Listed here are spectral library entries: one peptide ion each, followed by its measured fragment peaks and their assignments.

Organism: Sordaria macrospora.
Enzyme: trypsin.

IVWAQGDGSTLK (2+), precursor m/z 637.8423
101.071 | 3 Imm-Q
120.081 | 3
126.461 | 1
129.066 | 4
129.102 | 8 y1-H2O
130.086 | 3 y1-NH3
132.081 | 4
136.076 | 3
147.076 | 4
147.113 | 8 y1
158.095 | 1
159.092 | 100 Imm-W
170.060 | 7
175.071 | 4
185.165 | 37 a2
187.086 | 8
213.160 | 14 b2
226.118 | 2
230.129 | 7 int(WA-CO)
234.127 | 1
241.096 | 4
244.131 | 1
246.123 | 2
258.123 | 9 int(WA)
258.156 | 1
259.123 | 9
260.198 | 1 y2
261.157 | 9
273.118 | 2
286.155 | 4 int(VW)
289.133 | 4
301.838 | 3
306.159 | 7
334.154 | 1
343.141 | 16
344.156 | 4
354.218 | 2
361.149 | 5
369.154 | 2
386.187 | 1
399.240 | 6 b3
424.219 | 11
470.274 | 6 b4
495.260 | 8
505.298 | 12 y5
507.216 | 1
523.256 | 8 y10-NH3++
542.248 | 6
547.227 | 4
566.290 | 5
677.347 | 26 y7
680.331 | 6
767.369 | 30
787.390 | 6 y8-H2O
788.379 | 15 y8-NH3
805.404 | 21 y8
841.400 | 2
876.443 | 32 y9
896.423 | 1 b9-H2O
914.435 | 32 b9
1044.492 | 1
1045.462 | 1
1062.526 | 36 y10
1100.513 | 3
Assignment confidence: 99%

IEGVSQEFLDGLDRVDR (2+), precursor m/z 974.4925
136.076 | 5
158.926 | 2
159.092 | 2
173.129 | 3
175.119 | 77 y1
187.070 | 3 int(EG)
196.554 | 10
201.123 | 7 int(LD-CO)
215.140 | 9 a2
216.097 | 5 int(SQ)
226.155 | 3
229.119 | 3 int(LD)
243.134 | 12 b2
244.165 | 6
258.109 | 2 int(QE)
272.175 | 3
290.147 | 7 y2
300.155 | 21 b3
301.844 | 3
345.142 | 3 int(SQE)
371.227 | 7 a4
380.620 | 2
389.215 | 5 y3
399.227 | 3 b4
414.417 | 2
416.229 | 5
527.303 | 23 y4-H2O
545.316 | 22 y4
603.821 | 5
612.263 | 3
656.333 | 31
720.317 | 3
732.369 | 4
743.356 | 5 b7
775.885 | 7
794.420 | 7
812.435 | 58 y7-H2O
814.422 | 4
830.448 | 100 y7
853.424 | 10 y15++
853.932 | 53
876.402 | 4
890.414 | 6 b8
918.460 | 5
928.444 | 6 y8-NH3
955.466 | 3
957.485 | 5
965.986 | 41 parent-NH3++
1041.515 | 4 y9-NH3
1052.506 | 4
1118.534 | 28 b10
1188.584 | 9 y10-NH3
1207.560 | 4
1275.642 | 4
1298.627 | 4
1317.648 | 6 y11-NH3
1318.640 | 9
1344.658 | 6
1532.731 | 12 y13-NH3
1615.633 | 4
1675.183 | 4
1773.857 | 4 b16
1774.880 | 72
1792.889 | 5
Assignment confidence: 99%